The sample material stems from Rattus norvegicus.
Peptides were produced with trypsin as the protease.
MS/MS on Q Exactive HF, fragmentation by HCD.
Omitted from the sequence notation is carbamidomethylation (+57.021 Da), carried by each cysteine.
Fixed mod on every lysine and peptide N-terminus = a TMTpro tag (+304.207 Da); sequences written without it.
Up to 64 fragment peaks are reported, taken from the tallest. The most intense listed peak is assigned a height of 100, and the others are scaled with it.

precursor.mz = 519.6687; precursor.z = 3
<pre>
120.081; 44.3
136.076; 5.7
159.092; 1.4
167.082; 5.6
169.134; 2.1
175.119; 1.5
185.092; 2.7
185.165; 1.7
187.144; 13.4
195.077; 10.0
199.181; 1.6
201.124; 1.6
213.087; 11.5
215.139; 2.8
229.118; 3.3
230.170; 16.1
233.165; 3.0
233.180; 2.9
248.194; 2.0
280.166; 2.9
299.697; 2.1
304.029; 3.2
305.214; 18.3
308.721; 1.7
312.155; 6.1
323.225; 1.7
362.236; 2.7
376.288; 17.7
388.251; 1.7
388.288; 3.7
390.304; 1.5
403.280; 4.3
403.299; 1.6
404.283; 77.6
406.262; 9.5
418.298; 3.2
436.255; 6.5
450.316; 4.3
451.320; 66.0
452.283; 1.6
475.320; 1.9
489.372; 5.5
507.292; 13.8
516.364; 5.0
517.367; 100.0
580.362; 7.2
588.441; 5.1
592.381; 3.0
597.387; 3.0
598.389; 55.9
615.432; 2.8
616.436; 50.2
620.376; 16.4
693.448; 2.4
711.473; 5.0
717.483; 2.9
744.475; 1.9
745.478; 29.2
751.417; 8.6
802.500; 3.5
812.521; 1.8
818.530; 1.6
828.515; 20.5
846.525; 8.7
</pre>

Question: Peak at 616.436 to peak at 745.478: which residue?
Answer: The step is 129.042; glutamate (E) has residue mass 129.043 and matches it.

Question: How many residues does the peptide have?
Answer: The peptide has 8 residues.

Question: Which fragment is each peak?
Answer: 451.32 = y1, 598.39 = y2, 299.70 = y2++, 711.47 = y3, 812.52 = y4, 404.28 = b1, 517.37 = b2, 616.44 = b3, 745.48 = b4, 846.53 = b5, 828.52 = b5-H2O, 376.29 = a1, 489.37 = a2, 588.44 = a3, 717.48 = a4, 818.53 = a5, 187.14 = int(TL-CO), 201.12 = int(VE-CO), 215.14 = int(TL), 229.12 = int(VE), 120.08 = F immonium, 305.21 = cleaved tag

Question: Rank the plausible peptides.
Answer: {"VIVETLFK": 0.99}

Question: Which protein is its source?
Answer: medium-chain acyl-CoA ligase (Acsm1, A0A0G2K125), residues 381 to 388 (other genes whose proteins hold it: 1).

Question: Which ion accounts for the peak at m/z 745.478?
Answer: What appears at m/z 745.478 is b4, namely the first 4 residues (VIVE), charge 1+.